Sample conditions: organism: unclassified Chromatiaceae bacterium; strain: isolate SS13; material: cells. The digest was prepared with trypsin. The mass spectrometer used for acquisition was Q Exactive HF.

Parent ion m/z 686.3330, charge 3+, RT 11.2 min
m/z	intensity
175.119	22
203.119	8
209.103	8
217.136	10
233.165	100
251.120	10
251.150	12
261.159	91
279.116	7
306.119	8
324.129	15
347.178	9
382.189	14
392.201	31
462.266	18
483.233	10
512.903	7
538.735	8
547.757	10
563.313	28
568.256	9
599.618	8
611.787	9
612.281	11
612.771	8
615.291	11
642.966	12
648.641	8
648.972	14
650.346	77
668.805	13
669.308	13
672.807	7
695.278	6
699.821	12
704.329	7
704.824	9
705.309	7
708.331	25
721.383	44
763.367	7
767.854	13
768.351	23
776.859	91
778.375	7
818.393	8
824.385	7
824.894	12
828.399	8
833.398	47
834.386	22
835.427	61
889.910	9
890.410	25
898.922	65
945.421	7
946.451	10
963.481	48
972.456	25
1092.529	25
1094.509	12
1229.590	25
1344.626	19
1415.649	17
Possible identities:
1) IFMLHADHEQNASTSTVR 99%
Modified residues: none | Elemental formula: C87H137N27O29S | Monoisotopic mass: 2055.9796 Da | Error: -1.2 ppm | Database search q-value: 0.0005 | Measured neutral mass: 2055.977 Da | Stretches of unproven order: S15-V17
Annotation:
175.119	22	y1+
203.119	8	unassigned
209.103	8	int. HA
217.136	10	unassigned
233.165	100	a2+
251.120	10	int. FM-CO
251.150	12	int. LH
261.159	91	b2+
279.116	7	int. FM
306.119	8	unassigned
324.129	15	int. HAD
347.178	9	unassigned
382.189	14	int. MLH
392.201	31	b3+
462.266	18	y4+
483.233	10	b8++
512.903	7	unassigned
538.735	8	unassigned
547.757	10	b9++
563.313	28	y5+
568.256	9	unassigned
599.618	8	y16+++
611.787	9	b10++
612.281	11	unassigned
612.771	8	unassigned
615.291	11	y11++
642.966	12	unassigned
648.641	8	y17+++
648.972	14	y17+++ M+1
650.346	77	y6+
668.805	13	b11++
669.308	13	b11++ M+1
672.807	7	y12++
695.278	6	unassigned
699.821	12	y13-NH3++
704.329	7	b12++
704.824	9	b12++ M+1
705.309	7	unassigned
708.331	25	y13++
721.383	44	y7+
763.367	7	unassigned
767.854	13	y14-H2O++
768.351	23	y14-NH3++
776.859	91	y14++
778.375	7	unassigned
818.393	8	y8-NH3+
824.385	7	y15-H2O++
824.894	12	y15-NH3++
828.399	8	b7+
833.398	47	y15++
834.386	22	unassigned
835.427	61	y8+
889.910	9	y16-H2O++
890.410	25	y16-NH3++
898.922	65	y16++
945.421	7	unassigned
946.451	10	y9-NH3+
963.481	48	y9+
972.456	25	y17++
1092.529	25	y10+
1094.509	12	b9+
1229.590	25	y11+
1344.626	19	y12+
1415.649	17	y13+